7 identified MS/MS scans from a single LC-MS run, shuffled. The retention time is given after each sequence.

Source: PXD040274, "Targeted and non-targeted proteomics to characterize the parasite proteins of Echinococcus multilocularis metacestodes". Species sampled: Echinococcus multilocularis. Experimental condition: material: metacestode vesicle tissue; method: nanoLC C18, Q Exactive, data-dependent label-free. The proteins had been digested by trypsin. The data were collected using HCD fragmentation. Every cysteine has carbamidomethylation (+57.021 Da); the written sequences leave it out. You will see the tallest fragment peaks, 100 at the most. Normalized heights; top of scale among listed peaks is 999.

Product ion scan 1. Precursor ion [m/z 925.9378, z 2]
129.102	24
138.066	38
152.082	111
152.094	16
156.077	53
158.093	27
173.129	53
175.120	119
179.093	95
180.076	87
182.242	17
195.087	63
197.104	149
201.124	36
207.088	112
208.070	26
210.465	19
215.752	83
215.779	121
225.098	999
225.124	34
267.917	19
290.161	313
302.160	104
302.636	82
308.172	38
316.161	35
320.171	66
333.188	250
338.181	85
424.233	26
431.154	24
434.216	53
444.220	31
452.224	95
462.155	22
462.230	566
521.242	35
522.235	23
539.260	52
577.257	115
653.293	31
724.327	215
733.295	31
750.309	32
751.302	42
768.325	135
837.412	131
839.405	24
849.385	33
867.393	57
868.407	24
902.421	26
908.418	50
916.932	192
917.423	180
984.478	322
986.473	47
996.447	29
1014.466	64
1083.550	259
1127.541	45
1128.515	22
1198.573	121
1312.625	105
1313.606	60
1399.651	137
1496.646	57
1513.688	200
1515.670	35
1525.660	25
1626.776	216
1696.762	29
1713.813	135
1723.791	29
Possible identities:
#1 HSLNSNDVFIFDEGTR	99%
Ion assignments: y1-NH3+ at 158.093; int. SL-CO at 173.129; y1+ at 175.120; a2+ at 197.104; int. SL at 201.124; b2-H2O+ at 207.088; b2+ at 225.098; y3-NH3+ at 316.161; b3-H2O+ at 320.171; y3+ at 333.188; b3+ at 338.181; a4+ at 424.233; int. NSND at 431.154; b4-H2O+ at 434.216; y4-H2O+ at 444.220; b4+ at 452.224; y4+ at 462.230; b5-H2O+ at 521.242; b5-NH3+ at 522.235; b5+ at 539.260; y5+ at 577.257; b6+ at 653.293; y6+ at 724.327; b7-H2O+ at 750.309; b7-NH3+ at 751.302; b7+ at 768.325; y7+ at 837.412; a8+ at 839.405; b8-H2O+ at 849.385; b8+ at 867.393; precursor-H2O++ at 916.932; precursor-NH3++ at 917.423; y8+ at 984.478; a9+ at 986.473; b9-H2O+ at 996.447; b9+ at 1014.466; y9+ at 1083.550; b10+ at 1127.541; y10+ at 1198.573; y11+ at 1312.625; y12+ at 1399.651; y13-NH3+ at 1496.646; y13+ at 1513.688; y14+ at 1626.776; y15-NH3+ at 1696.762; y15+ at 1713.813
Recorded at 32.9 min

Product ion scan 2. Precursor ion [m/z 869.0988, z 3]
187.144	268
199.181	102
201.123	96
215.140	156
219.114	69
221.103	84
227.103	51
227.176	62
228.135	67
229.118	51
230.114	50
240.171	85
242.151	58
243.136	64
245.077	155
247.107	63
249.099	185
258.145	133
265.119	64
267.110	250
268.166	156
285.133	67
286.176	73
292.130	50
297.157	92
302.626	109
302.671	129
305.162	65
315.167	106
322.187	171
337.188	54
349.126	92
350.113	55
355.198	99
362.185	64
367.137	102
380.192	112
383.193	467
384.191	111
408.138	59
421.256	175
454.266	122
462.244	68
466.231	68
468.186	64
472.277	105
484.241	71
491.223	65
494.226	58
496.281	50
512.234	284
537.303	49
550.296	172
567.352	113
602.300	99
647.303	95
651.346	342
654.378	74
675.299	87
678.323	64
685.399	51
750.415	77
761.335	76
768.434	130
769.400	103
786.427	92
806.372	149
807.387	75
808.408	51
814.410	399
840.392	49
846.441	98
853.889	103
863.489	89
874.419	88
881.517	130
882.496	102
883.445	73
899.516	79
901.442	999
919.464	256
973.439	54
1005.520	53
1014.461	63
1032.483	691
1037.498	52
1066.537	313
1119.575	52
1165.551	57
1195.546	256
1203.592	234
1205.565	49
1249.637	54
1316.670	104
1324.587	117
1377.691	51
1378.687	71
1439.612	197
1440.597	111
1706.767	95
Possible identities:
#1 TLTGVLNSIPGIDEYMSYTEVFR	99%
Ion assignments: a2+ at 187.144; int. SI at 201.123; b2+ at 215.140; int. LN at 228.135; int. ID at 229.118; int. DE at 245.077; int. YT-H2O at 247.107; int. TGV at 258.145; int. YT at 265.119; int. IPG at 268.166; int. LNS-H2O at 297.157; y2-NH3+ at 305.162; int. LNS at 315.167; y2+ at 322.187; b4-H2O+ at 355.198; int. PGID at 383.193; int. DEY at 408.138; y3+ at 421.256; b5-H2O+ at 454.266; b5+ at 472.277; int. PGIDE at 512.234; y4+ at 550.296; b6-H2O+ at 567.352; y5+ at 651.346; int. PGIDEY at 675.299; b8+ at 786.427; y6+ at 814.410; y14++ at 853.889; b9-H2O+ at 881.517; b9-NH3+ at 882.496; b9+ at 899.516; y7+ at 901.442; y8+ at 1032.483; y9+ at 1195.546; y10+ at 1324.587; y11+ at 1439.612; y14+ at 1706.767
Recorded at 50.4 min

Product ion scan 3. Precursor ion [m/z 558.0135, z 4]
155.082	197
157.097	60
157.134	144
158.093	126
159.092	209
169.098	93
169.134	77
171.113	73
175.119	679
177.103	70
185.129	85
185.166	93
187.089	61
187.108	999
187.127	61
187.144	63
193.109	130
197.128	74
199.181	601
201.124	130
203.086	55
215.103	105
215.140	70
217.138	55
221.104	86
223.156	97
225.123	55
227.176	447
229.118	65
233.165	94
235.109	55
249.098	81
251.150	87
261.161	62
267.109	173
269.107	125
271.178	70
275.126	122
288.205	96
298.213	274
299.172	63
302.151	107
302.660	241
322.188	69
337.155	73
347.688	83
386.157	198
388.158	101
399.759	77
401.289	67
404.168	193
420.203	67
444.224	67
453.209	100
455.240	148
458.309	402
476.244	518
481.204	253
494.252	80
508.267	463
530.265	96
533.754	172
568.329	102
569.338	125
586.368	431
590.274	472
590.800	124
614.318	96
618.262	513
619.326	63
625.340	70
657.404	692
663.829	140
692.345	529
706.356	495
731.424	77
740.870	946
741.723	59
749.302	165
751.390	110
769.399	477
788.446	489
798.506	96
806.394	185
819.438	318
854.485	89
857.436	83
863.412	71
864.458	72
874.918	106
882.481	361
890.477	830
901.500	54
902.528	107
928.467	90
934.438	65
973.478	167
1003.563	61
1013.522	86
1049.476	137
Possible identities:
#1 DVEHHMPGFLDATRDWFR	99%
Ion assignments: y1-NH3+ at 158.093; imm(W) at 159.092; y1+ at 175.119; a2+ at 187.108; b2+ at 215.103; int. PGF at 302.151; y2+ at 322.188; int. EHH-H2O at 386.157; int. EHH at 404.168; a4+ at 453.209; y7++ at 476.244; b4+ at 481.204; y12+++ at 494.252; y3+ at 508.267; int. PGFLD at 530.265; y8++ at 533.754; b5+ at 618.262; y10++ at 663.829; y11++ at 692.345; y12++ at 740.870; b6+ at 749.302; y13++ at 806.394; y6-NH3+ at 863.412; y14++ at 874.918; y8-NH3+ at 1049.476
Probable co-eluting peptide: HIGFLGSGLMAQGIIR (3+, m/z 557.31): b2+ at 251.150; y2+ at 288.205; y3+ at 401.289; b4+ at 455.240; y4+ at 458.309; y5+ at 586.368; y6+ at 657.404; b8+ at 769.399; y7+ at 788.446; b9+ at 882.481; b10+ at 1013.522
Recorded at 38.9 min

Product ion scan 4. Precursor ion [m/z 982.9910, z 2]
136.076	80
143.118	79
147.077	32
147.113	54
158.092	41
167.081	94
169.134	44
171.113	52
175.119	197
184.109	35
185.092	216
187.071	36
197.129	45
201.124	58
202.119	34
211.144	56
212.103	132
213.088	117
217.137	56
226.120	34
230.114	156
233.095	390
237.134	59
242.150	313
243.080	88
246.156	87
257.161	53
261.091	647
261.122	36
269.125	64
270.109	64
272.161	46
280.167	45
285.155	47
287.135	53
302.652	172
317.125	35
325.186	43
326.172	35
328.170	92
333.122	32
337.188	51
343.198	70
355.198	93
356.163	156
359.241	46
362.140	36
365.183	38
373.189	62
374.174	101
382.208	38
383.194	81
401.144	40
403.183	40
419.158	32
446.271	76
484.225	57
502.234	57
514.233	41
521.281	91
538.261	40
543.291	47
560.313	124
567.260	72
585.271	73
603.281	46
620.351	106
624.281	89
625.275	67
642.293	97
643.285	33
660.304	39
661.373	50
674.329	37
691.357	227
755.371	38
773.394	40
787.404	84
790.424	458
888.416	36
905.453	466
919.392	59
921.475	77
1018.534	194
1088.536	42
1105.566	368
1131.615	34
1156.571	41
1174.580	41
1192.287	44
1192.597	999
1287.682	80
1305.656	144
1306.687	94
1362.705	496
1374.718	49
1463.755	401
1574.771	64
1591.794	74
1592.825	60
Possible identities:
#1 EMIQTGISSIDVMNSIAR	99%
Ion assignments: int. GI-CO at 143.118; y1-NH3+ at 158.092; int. GI at 171.113; y1+ at 175.119; int. IS at 201.124; int. QT-CO at 202.119; int. QT-H2O at 212.103; int. QT at 230.114; a2+ at 233.095; int. IQ at 242.150; b2-H2O+ at 243.080; y2+ at 246.156; b2+ at 261.091; int. QTG-H2O at 269.125; int. TGI at 272.161; int. QTG at 287.135; int. IQT-H2O at 325.186; int. MNS at 333.122; int. IQT at 343.198; b3-H2O+ at 356.163; y3+ at 359.241; int. MIQ at 373.189; b3+ at 374.174; int. SSID at 403.183; y4+ at 446.271; b4-H2O+ at 484.225; b4+ at 502.234; y5-NH3+ at 543.291; y5+ at 560.313; b5-H2O+ at 585.271; b5+ at 603.281; b6-H2O+ at 642.293; b6+ at 660.304; y6-NH3+ at 674.329; y6+ at 691.357; b7-H2O+ at 755.371; b7+ at 773.394; y15-H2O++ at 787.404; y7+ at 790.424; y8-NH3+ at 888.416; y8+ at 905.453; y9+ at 1018.534; y10-NH3+ at 1088.536; y10+ at 1105.566; y11-H2O+ at 1174.580; y11+ at 1192.597; y12-H2O+ at 1287.682; y13+ at 1362.705; y14+ at 1463.755; y15-NH3+ at 1574.771
Recorded at 40.6 min

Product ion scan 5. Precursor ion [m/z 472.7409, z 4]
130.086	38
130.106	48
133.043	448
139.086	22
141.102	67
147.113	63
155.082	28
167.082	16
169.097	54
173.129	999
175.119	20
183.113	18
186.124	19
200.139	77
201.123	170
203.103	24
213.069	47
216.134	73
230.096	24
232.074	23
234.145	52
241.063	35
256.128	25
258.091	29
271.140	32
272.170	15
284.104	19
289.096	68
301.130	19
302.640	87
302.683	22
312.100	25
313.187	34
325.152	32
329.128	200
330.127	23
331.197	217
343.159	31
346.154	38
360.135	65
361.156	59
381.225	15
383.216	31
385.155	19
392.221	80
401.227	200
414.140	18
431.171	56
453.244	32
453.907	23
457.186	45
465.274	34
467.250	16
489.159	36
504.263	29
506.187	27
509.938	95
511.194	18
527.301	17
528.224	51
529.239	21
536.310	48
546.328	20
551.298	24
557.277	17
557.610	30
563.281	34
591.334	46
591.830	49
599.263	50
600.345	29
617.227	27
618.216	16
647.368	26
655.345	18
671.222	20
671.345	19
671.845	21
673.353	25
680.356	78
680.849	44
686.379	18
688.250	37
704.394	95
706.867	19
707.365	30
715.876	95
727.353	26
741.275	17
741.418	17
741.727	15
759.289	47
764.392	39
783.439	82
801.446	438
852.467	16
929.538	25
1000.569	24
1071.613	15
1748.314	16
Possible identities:
#1 TVCPACQAAKPGTSKPSK	99%
Ion assignments: y1-NH3+ at 130.086; imm(C(cam)) at 133.043; int. PA-CO at 141.102; y1+ at 147.113; int. PG at 155.082; int. PA at 169.097; a2+ at 173.129; b2-H2O+ at 183.113; int. AK at 200.139; b2+ at 201.123; y2-H2O+ at 216.134; int. CP-CO at 230.096; int. AC at 232.074; y2+ at 234.145; int. PGT at 256.128; int. CP at 258.091; int. QAA at 271.140; int. CQ at 289.096; y3-H2O+ at 313.187; int. CPA at 329.128; y3+ at 331.197; int. PGTS at 343.159; int. ACQ at 360.135; b3+ at 361.156; y8-H2O++ at 392.221; y8++ at 401.227; int. ACQA at 431.171; y13+++ at 453.907; int. PACQ at 457.186; y9++ at 465.274; int. CPAC at 489.159; y15+++ at 509.938; y11-H2O++ at 527.301; int. PACQA at 528.224; b5+ at 529.239; y11++ at 536.310; y5+ at 546.328; y16+++ at 563.281; y12-H2O++ at 591.334; y12-NH3++ at 591.830; int. PACQAA at 599.263; y12++ at 600.345; y6+ at 647.368; y13-H2O++ at 671.345; y13-NH3++ at 671.845; y13++ at 680.356; y7-H2O+ at 686.379; y7+ at 704.394; y14-H2O++ at 706.867; y14-NH3++ at 707.365; y14++ at 715.876; y15++ at 764.392; y8-H2O+ at 783.439; y8+ at 801.446; y9+ at 929.538; y10+ at 1000.569; y11+ at 1071.613
Recorded at 14.3 min

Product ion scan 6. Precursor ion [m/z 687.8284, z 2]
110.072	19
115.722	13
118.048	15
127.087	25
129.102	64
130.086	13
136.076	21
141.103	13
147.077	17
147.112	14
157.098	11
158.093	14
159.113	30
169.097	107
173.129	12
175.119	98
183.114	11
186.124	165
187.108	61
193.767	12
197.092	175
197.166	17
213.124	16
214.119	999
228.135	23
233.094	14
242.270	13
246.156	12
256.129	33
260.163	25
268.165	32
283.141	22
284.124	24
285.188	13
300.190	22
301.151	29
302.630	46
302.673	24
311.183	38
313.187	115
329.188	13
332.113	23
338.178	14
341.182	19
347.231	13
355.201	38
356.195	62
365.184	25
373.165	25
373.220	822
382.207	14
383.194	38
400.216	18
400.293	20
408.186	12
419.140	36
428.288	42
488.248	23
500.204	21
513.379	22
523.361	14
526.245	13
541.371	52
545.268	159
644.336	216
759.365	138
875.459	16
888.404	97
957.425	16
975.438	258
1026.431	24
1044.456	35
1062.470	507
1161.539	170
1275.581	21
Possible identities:
#1 VNVSSEDVGDPTR	99%
Ion assignments: int. VG-CO at 129.102; int. VG at 157.098; y1-NH3+ at 158.093; int. VS-CO at 159.113; int. VS-H2O at 169.097; y1+ at 175.119; a2+ at 186.124; int. VS at 187.108; b2-NH3+ at 197.092; b2+ at 214.119; int. NVS-H2O at 283.141; int. NVS at 301.151; b3+ at 313.187; y3-NH3+ at 356.195; y3+ at 373.220; b4-H2O+ at 382.207; b4-NH3+ at 383.194; b4+ at 400.216; int. SSED at 419.140; y4+ at 488.248; y5+ at 545.268; y6+ at 644.336; y7+ at 759.365; y8+ at 888.404; y9-H2O+ at 957.425; y9+ at 975.438; y10-H2O+ at 1044.456; y10+ at 1062.470; y11+ at 1161.539; y12+ at 1275.581
Recorded at 19.8 min

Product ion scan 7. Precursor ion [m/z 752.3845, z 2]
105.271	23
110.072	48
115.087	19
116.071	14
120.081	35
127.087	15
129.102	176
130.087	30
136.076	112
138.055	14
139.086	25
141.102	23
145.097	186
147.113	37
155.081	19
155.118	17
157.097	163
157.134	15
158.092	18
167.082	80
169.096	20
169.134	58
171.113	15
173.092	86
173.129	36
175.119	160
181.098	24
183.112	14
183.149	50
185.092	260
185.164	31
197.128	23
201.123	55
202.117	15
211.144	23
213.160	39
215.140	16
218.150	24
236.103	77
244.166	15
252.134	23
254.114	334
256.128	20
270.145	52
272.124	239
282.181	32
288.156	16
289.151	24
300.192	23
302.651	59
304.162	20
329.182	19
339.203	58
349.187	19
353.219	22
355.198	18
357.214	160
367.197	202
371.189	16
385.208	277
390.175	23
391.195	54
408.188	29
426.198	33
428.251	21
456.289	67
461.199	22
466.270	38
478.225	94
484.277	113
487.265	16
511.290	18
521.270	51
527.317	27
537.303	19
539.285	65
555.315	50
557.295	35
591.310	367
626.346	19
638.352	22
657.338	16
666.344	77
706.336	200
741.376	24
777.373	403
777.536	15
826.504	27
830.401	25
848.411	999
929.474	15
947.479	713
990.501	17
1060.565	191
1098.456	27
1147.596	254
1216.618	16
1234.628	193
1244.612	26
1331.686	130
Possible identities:
#1 TAPSSLVAADLSSER	99%
Ion assignments: int. AP-CO at 141.102; a2+ at 145.097; b2-H2O+ at 155.081; int. PS-CO at 157.097; y1-NH3+ at 158.092; int. PS-H2O at 167.082; int. AP at 169.096; int. VA at 171.113; b2+ at 173.092; int. SL-CO at 173.129; y1+ at 175.119; int. SL-H2O at 183.112; int. PS at 185.092; int. LV-CO at 185.164; int. SL at 201.123; int. LV at 213.160; b3-H2O+ at 252.134; int. PSS-H2O at 254.114; int. APS at 256.128; b3+ at 270.145; int. PSS at 272.124; int. SLV-H2O at 282.181; int. SSL at 288.156; int. SLV at 300.192; y2+ at 304.162; int. PSSL at 385.208; y3+ at 391.195; b5-H2O+ at 426.198; y4-NH3+ at 461.199; y4+ at 478.225; int. PSSLV at 484.277; b6-H2O+ at 539.285; int. PSSLVA at 555.315; b6+ at 557.295; y5+ at 591.310; b7-H2O+ at 638.352; y13-H2O++ at 657.338; y13++ at 666.344; y6+ at 706.336; y7+ at 777.373; y8-H2O+ at 830.401; y8+ at 848.411; y9-H2O+ at 929.474; y9+ at 947.479; y10+ at 1060.565; y11+ at 1147.596; y12-H2O+ at 1216.618; y12+ at 1234.628; y13+ at 1331.686
Recorded at 29.3 min